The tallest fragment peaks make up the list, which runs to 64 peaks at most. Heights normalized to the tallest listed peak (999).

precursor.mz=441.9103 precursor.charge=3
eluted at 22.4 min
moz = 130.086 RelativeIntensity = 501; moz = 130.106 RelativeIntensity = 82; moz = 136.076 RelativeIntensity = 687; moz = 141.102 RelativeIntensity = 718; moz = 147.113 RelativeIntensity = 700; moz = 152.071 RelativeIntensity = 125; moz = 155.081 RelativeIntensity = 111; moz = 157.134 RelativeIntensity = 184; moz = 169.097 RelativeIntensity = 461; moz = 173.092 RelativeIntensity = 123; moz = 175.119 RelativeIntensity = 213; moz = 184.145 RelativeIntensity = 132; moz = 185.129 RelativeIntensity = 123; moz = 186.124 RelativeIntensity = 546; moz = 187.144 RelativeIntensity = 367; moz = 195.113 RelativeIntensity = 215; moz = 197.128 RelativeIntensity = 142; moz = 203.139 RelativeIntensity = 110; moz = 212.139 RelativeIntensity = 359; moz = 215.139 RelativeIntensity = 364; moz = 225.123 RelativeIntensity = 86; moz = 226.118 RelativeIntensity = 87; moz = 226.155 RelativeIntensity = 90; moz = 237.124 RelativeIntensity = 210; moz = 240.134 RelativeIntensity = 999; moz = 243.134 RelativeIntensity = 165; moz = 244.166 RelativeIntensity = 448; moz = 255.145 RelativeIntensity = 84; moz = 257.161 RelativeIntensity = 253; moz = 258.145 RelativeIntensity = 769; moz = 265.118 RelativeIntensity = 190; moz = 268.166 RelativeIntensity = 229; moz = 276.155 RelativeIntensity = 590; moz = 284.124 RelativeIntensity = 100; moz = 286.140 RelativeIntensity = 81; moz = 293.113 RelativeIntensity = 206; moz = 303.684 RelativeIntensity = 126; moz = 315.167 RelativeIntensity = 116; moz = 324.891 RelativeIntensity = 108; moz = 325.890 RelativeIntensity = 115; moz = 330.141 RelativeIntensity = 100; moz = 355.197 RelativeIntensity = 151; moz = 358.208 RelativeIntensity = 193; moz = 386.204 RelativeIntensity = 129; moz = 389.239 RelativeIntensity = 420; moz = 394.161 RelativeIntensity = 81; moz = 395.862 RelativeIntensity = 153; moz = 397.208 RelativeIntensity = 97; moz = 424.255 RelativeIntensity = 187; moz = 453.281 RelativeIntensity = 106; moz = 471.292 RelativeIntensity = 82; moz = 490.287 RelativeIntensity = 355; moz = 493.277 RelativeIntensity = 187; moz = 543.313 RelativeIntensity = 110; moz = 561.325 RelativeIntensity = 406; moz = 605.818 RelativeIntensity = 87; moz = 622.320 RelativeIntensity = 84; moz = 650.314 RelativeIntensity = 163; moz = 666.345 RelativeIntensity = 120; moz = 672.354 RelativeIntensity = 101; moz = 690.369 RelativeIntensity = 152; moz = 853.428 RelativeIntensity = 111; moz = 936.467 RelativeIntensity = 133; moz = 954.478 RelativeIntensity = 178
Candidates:
- [Carbamidomethyl]-IAKTYEATLEK, 0.50
- IAK[Carbamidomethyl]TYEATLEK, 0.40
Same sequence; the site is what is uncertain.
Neutral mass: 1322.709 Da
Peak assignments for the leading candidate:
y1-NH3 130.086
imm Y 136.076
y1 147.113
y2-H2O 258.145
y2 276.155
y3 389.239
internal TYE 394.161
b4-H2O 453.281
b4 471.292
y4 490.287
y5-H2O 543.313
y5 561.325
y6-H2O 672.354
y6 690.369
y7 853.428
y8-H2O 936.467
y8 954.478

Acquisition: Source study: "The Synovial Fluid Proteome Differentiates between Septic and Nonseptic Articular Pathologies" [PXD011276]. Sampled organism(s): Equus caballus. The sample: material: synovial fluid; health: osteochondrosis; extract: ProteoMiner low-abundance protein enrichment, on-bead tryptic digest. Digestion enzyme: trypsin. Instrument used: Q Exactive.